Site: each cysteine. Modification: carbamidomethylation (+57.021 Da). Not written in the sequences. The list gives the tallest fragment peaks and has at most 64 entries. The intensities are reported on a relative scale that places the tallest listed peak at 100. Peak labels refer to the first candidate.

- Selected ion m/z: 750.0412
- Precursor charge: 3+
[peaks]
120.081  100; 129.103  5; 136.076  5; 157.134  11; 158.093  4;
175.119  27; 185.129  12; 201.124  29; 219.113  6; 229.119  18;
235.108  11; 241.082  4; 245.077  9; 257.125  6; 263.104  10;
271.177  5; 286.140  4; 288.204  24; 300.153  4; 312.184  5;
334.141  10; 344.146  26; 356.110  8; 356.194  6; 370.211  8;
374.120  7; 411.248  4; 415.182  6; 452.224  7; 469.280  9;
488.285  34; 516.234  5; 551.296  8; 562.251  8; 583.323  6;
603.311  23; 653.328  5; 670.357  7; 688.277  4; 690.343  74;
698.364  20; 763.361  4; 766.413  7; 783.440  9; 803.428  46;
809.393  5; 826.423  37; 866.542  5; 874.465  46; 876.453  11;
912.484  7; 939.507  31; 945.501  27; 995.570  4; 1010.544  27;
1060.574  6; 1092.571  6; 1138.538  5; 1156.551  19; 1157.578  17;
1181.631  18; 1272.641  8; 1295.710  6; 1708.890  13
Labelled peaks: imm. F (120.081), a(2) (157.134), y(1)-NH3 (158.093), y(1) (175.119), b(2) (185.129), internal SI (201.124), internal FA (219.113), internal DF-CO (235.108), internal ED (245.077), internal AGQ (257.125), internal DF (263.104), y(2)-NH3 (271.177), y(2) (288.204), internal DFA (334.141), internal EED-H2O (356.110), internal AGQV (356.194), b(4) (370.211), internal EED (374.120), b(5) (469.280), y(4) (488.285), b(6) (583.323), y(5) (603.311), b(7)-NH3 (653.328), b(7) (670.357), y(6) (690.343), b(8)-NH3 (766.413), b(8) (783.440), y(7) (803.428), y(8) (874.465), b(9) (912.484), y(9) (945.501), y(10) (1092.571), b(11)-H2O (1138.538), b(11) (1156.551)
Peptide call: IAGQVNSIEEDFAALSDAELR, 99%
Modified residues: none | Molecular formula: C96H154N26O36 | Error: -0.1 ppm | Intensity explained: 65% | Bond coverage: 16 of 20 | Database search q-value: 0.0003 | From protein: Protein translocase subunit SecA (secA, A0ABY3Z7G9) | Species: Streptomyces rimosus

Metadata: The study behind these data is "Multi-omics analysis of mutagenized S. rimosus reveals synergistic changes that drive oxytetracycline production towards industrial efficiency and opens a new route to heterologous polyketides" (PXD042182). This one is from Streptomyces rimosus subsp. rimosus. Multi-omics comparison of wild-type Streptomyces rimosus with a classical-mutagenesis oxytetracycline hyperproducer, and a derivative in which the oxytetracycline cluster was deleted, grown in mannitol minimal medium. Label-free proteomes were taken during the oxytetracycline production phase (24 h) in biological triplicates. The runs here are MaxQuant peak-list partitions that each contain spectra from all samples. Sample details: material: cells. Proteins were digested with trypsin. Instrument for these spectra: Q Exactive HF. Note that fragments of known charge are reported as if singly charged.